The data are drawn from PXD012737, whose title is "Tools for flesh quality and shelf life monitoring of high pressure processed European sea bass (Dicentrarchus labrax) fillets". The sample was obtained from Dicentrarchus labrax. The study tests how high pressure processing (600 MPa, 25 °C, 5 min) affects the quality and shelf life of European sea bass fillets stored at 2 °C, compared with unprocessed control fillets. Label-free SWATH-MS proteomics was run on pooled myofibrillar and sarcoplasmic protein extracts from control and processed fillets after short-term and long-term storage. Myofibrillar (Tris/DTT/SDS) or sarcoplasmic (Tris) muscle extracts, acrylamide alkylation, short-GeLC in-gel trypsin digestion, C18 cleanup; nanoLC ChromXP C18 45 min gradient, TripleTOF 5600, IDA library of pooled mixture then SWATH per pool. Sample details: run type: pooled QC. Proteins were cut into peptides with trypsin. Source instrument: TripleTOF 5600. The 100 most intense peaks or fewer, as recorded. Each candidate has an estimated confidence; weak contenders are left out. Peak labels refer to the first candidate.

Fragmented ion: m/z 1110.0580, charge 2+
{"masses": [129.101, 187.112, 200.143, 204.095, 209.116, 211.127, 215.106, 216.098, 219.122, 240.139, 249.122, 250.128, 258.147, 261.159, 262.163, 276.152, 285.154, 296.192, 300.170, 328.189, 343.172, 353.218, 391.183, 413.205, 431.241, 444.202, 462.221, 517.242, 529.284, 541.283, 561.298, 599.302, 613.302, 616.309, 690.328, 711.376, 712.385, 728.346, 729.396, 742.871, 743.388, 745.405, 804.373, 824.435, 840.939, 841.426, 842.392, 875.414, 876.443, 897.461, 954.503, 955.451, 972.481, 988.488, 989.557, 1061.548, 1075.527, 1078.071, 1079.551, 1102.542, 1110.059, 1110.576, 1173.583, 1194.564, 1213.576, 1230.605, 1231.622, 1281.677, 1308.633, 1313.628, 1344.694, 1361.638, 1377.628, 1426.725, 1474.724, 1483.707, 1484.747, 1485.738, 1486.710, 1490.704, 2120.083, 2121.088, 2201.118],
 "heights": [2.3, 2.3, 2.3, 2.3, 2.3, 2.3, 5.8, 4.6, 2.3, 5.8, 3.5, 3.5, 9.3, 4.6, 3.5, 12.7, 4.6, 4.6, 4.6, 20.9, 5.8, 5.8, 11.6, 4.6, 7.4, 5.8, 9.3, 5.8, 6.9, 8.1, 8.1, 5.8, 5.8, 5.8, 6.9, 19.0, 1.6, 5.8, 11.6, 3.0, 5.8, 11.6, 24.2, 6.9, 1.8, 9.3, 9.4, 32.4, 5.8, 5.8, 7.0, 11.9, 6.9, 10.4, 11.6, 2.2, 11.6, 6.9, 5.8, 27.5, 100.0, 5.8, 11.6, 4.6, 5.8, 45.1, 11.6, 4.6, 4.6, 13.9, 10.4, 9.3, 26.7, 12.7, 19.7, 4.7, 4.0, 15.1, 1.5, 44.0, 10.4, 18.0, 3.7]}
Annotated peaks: 1110.06 parent²⁺ | 1230.61 y12 | 1490.70 y14 | 875.41 y8 | 1102.54 y10 | 1377.63 y13 | 804.37 y7 | 711.38 b7-H2O | 1313.63 y13-CH4SO | 276.15 y2 | 1426.73 y14-CH4SO | 391.18 y3 | 729.40 b7 | 1173.58 y11 | 988.49 y9 | 1344.69 b13 | 258.15 y2-H2O | 462.22 y4 | 561.30 y5 | 529.28 b5 | 690.33 y6 | 972.48 b9-NH3 | 444.20 y4-H2O | 613.30 b6-NH3 | 1213.58 y12-NH3 | 285.15 internal GIN | 129.10 y1-H2O | 712.39 b7-H2O iso1
Proposed peptide: LGINMTVLM[Oxidation]GANIANEVADEK
Match probability: 0.99
Precursor mass error: +1.8 ppm
Intensity explained: 57%
Bonds covered: 14 of 20
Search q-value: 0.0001